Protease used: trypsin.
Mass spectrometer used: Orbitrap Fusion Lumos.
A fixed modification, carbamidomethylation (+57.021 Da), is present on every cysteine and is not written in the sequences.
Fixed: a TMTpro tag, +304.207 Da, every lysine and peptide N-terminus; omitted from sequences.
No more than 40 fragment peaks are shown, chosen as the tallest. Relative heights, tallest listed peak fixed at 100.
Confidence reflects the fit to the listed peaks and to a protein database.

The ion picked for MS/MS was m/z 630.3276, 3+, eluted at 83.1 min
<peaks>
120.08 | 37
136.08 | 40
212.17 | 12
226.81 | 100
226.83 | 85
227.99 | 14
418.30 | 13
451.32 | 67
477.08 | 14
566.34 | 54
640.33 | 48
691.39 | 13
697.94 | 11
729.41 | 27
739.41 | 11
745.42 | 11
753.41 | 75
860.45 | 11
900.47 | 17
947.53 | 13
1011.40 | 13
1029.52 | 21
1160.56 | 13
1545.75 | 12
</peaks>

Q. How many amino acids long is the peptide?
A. The peptide has 10 residues.

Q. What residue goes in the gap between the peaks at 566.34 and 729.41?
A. Measured gap 163.07 versus residue mass 163.06: a match to tyrosine (Y).

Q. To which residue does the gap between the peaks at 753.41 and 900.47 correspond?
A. Here the gap is 147.06, a match for phenylalanine (F) with its residue mass of 147.07.

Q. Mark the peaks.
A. 120.08 is immonium F; 136.08 is immonium Y; 451.32 is y1; 566.34 is y2; 640.33 is b3; 729.41 is y3; 753.41 is b4; 860.45 is y4; 900.47 is b5; 1029.52 is b6; 1160.56 is b7

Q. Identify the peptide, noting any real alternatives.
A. YGN(+0.98)LFEMYDK
Reliability: 95%
Lower-ranked matches: none in contention

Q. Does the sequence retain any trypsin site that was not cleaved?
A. No, none.

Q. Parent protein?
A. succinate dehydrogenase (sdhA, Q6MRQ0), residues 376 to 385.